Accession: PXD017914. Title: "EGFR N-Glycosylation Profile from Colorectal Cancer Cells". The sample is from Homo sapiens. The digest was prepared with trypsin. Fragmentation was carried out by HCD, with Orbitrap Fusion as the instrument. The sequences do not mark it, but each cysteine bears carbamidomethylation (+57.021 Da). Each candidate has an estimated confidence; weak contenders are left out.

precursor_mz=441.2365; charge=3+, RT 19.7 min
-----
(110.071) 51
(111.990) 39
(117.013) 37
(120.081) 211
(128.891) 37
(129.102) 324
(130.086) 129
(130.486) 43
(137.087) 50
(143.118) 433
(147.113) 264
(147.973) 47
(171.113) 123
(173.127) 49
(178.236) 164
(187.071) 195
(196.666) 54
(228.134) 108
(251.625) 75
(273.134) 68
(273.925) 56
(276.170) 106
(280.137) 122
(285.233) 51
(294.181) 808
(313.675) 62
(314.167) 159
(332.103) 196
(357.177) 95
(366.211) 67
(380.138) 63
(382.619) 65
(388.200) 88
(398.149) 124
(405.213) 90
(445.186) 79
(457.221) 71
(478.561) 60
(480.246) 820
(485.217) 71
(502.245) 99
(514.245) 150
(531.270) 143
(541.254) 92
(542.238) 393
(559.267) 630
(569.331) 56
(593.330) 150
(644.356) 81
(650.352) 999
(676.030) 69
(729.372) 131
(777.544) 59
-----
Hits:
- KVCNGIGIGEFK: 99%
Mods: only the fixed ones; Molecular formula: C58H96N16O17S; Monoisotopic mass: 1320.6860 Da; Explained intensity: 79%; Bonds covered: 8 of 11; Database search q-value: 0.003; Source protein: Epidermal growth factor receptor (EGFR, P00533); Taxon: Homo sapiens; Neutral mass: 1320.688 Da; Residues the ladder does not order: K1-C3, G9-E10
What each peak is:
-----
(110.071) 51 unassigned
(111.990) 39 unassigned
(117.013) 37 unassigned
(120.081) 211 imm F
(128.891) 37 unassigned
(129.102) 324 y(1)-H2O
(130.086) 129 y(1)-NH3
(130.486) 43 unassigned
(137.087) 50 unassigned
(143.118) 433 internal GI-CO
(147.113) 264 y(1)
(147.973) 47 unassigned
(171.113) 123 internal GI
(173.127) 49 unassigned
(178.236) 164 unassigned
(187.071) 195 internal GE
(196.666) 54 unassigned
(228.134) 108 internal GIG
(251.625) 75 b(4) 2+
(273.134) 68 unassigned
(273.925) 56 unassigned
(276.170) 106 y(2)-H2O
(280.137) 122 b(5) 2+
(285.233) 51 unassigned
(294.181) 808 y(2)
(313.675) 62 unassigned
(314.167) 159 unassigned
(332.103) 196 internal CNG
(357.177) 95 internal GIGE
(366.211) 67 unassigned
(380.138) 63 unassigned
(382.619) 65 unassigned
(388.200) 88 b(3)
(398.149) 124 unassigned
(405.213) 90 y(3)-H2O
(445.186) 79 internal CNGI
(457.221) 71 unassigned
(478.561) 60 unassigned
(480.246) 820 y(4)
(485.217) 71 b(4)-NH3
(502.245) 99 b(4)
(514.245) 150 unassigned
(531.270) 143 a(5)
(541.254) 92 b(5)-H2O
(542.238) 393 b(5)-NH3
(559.267) 630 b(5)
(569.331) 56 unassigned
(593.330) 150 y(5)
(644.356) 81 unassigned
(650.352) 999 y(6)
(676.030) 69 unassigned
(729.372) 131 b(7)
(777.544) 59 unassigned
-----